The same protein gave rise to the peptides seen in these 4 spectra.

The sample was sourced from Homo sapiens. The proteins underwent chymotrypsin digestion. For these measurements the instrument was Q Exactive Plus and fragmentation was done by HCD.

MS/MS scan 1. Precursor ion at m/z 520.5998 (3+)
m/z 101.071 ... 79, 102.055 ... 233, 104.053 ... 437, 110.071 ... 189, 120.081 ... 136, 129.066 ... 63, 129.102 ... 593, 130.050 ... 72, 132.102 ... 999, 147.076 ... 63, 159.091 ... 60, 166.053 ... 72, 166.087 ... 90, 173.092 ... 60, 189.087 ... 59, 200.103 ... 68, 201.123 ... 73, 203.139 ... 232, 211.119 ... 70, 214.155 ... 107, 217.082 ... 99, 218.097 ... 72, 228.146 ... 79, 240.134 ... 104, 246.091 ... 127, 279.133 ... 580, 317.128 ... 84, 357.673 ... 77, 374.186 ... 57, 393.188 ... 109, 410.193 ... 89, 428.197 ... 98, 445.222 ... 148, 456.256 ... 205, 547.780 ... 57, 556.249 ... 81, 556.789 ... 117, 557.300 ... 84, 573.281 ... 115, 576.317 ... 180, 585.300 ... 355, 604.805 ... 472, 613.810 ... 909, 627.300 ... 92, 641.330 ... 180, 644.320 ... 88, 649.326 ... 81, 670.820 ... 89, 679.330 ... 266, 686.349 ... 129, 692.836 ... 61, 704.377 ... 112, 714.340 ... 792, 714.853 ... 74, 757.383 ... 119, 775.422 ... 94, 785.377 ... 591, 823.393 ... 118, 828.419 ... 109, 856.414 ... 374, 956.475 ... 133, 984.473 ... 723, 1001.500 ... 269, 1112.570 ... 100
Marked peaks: [(132.102, "y1+"), (203.139, "y2+"), (576.317, "y5+"), (704.377, "y6+"), (228.146, "b2+"), (456.256, "b4+"), (585.300, "b5+"), (714.340, "b6+"), (357.673, "b6++"), (785.377, "b7+"), (393.188, "b7++"), (856.414, "b8+"), (984.473, "b9+"), (1112.570, "b10+"), (556.789, "b10++"), (613.810, "b11++"), (679.330, "b12++"), (714.853, "b13++"), (211.119, "b2-NH3+"), (547.780, "b10-H2O++"), (604.805, "b11-H2O++"), (670.820, "b12-NH3++"), (557.300, "a5+"), (686.349, "a6+"), (757.383, "a7+"), (828.419, "a8+"), (956.475, "a9+"), (200.103, "int(AQ)"), (218.097, "int(NM-CO)"), (246.091, "int(NM)"), (317.128, "int(NMA)"), (374.186, "int(KNM)"), (445.222, "int(KNMA)"), (101.071, "Q immonium"), (102.055, "E immonium"), (104.053, "M immonium")]
Assignment: ARVEEEAAQKNMAL (secure, 99%)

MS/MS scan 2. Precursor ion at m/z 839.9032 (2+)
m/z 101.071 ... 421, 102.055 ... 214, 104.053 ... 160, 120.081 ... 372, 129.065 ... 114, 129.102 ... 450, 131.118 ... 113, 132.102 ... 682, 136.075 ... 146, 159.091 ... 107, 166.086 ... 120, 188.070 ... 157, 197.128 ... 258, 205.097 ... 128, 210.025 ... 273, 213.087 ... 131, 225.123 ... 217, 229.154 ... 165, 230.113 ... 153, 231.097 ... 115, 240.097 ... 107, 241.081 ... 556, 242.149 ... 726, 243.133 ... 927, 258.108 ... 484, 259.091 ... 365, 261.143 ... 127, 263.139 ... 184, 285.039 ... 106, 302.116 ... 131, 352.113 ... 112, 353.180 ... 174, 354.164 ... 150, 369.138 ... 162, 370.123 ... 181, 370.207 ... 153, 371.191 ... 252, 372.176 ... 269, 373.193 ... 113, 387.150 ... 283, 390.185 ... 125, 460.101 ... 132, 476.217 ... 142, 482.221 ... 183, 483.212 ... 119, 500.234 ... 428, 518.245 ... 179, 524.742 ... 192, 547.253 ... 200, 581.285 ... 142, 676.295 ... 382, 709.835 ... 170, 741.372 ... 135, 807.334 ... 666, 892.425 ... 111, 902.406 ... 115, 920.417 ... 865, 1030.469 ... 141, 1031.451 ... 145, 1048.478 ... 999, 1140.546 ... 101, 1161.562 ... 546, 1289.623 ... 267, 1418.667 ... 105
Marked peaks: [(132.102, "y1+"), (261.143, "y2+"), (390.185, "y3+"), (518.245, "y4+"), (476.217, "b4+"), (547.253, "b5+"), (676.295, "b6+"), (807.334, "b7+"), (920.417, "b8+"), (1048.478, "b9+"), (524.742, "b9++"), (1161.562, "b10+"), (581.285, "b10++"), (1289.623, "b11+"), (1418.667, "b12+"), (709.835, "b12++"), (243.133, "y2-H2O+"), (372.176, "y3-H2O+"), (500.234, "y4-H2O+"), (741.372, "y6-H2O+"), (902.406, "b8-H2O+"), (1030.469, "b9-H2O+"), (1031.451, "b9-NH3+"), (892.425, "a8+"), (230.113, "int(QE-CO)"), (231.097, "int(EE-CO)"), (240.097, "int(QE-H2O)"), (241.081, "int(EE-H2O)"), (242.149, "int(IQ)"), (258.108, "int(QE)"), (259.091, "int(EE)"), (353.180, "int(LQE-H2O)"), (369.138, "int(QEE-H2O)"), (370.207, "int(QLQ)"), (371.191, "int(LQE)"), (387.150, "int(QEE)"), (101.071, "Q immonium"), (102.055, "E immonium"), (104.053, "M immonium")]
Assignment: KSMEAEMIQLQEEL (secure, 99%)

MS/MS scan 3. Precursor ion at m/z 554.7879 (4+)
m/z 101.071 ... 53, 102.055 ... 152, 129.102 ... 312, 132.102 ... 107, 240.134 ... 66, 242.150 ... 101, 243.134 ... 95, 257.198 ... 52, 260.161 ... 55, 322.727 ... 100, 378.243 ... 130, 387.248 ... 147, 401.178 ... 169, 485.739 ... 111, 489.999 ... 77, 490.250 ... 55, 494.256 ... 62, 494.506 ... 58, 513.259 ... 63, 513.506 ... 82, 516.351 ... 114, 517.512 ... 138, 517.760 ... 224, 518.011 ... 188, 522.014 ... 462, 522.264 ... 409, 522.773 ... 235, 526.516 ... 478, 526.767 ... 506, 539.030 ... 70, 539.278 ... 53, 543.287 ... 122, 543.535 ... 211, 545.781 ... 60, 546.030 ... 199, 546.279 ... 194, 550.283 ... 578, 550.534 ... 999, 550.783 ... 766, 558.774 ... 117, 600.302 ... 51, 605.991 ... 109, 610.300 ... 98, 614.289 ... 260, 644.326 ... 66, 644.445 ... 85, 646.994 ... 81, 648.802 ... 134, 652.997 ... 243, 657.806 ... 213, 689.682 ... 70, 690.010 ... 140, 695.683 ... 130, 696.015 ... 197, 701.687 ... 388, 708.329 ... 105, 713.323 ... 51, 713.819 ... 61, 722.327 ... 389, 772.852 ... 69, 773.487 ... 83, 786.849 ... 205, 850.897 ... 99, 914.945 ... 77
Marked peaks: [(132.102, "y1+"), (260.161, "y2+"), (516.351, "y4+"), (644.445, "y5+"), (322.727, "y5++"), (773.487, "y6+"), (387.248, "y6++"), (605.991, "y15+++"), (401.178, "b3+"), (485.739, "b8++"), (614.289, "b10++"), (657.806, "b11++"), (722.327, "b12++"), (786.849, "b13++"), (850.897, "b14++"), (914.945, "b15++"), (610.300, "b15+++"), (652.997, "b16+++"), (695.683, "b17+++"), (242.150, "y2-H2O+"), (243.134, "y2-NH3+"), (378.243, "y6-H2O++"), (648.802, "b11-H2O++"), (713.323, "b12-H2O++"), (713.819, "b12-NH3++"), (102.055, "a1+"), (550.283, "p-H2O++++"), (550.534, "p-NH3++++"), (257.198, "int(KK)"), (101.071, "Q immonium"), (550.783, "p-NH3++++ M+1"), (696.015, "b17+++ M+1")]
Assignment: ERDLQGRDEQSEEKKKQL (secure, 99%)

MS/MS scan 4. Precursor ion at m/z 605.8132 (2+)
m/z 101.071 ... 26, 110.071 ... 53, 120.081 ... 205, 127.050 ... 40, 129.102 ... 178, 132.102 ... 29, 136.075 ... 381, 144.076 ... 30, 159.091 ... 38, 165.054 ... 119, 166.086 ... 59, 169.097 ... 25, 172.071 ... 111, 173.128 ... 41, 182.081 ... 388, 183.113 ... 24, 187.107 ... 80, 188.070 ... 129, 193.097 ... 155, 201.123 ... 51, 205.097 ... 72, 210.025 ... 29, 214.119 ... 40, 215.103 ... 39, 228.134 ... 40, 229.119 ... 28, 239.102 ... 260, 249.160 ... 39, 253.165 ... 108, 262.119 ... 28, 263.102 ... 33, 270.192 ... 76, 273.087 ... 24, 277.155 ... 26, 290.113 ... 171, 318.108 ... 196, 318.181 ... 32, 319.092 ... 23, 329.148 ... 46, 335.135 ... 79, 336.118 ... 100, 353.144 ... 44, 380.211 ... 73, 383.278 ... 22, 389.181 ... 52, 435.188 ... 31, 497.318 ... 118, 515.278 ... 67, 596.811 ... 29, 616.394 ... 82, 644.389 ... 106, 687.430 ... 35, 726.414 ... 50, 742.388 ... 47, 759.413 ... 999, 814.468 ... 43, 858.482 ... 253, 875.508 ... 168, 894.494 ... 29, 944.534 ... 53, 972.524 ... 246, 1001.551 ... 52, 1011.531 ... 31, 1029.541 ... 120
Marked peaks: [(182.081, "y1+"), (239.102, "y2+"), (353.144, "y3+"), (270.192, "b2+"), (383.278, "b3+"), (497.318, "b4+"), (644.389, "b5+"), (759.413, "b6+"), (380.211, "b6++"), (858.482, "b7+"), (972.524, "b8+"), (1029.541, "b9+"), (515.278, "b9++"), (335.135, "y3-H2O+"), (336.118, "y3-NH3+"), (435.188, "y4-NH3+"), (253.165, "b2-NH3+"), (742.388, "b6-NH3+"), (1011.531, "b9-H2O+"), (616.394, "a5+"), (944.534, "a8+"), (1001.551, "a9+"), (596.811, "p-H2O++"), (144.076, "int(NG-CO)"), (172.071, "int(NG)"), (187.107, "int(DV-CO)"), (214.119, "int(VN)"), (215.103, "int(DV)"), (228.134, "int(IN)"), (262.119, "int(NF)"), (263.102, "int(FD)"), (120.081, "F immonium"), (136.075, "Y immonium")]
Assignment: IRINFDVNGY (secure, 99%)

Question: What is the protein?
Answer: Myosin-9 (MYH9, P35579).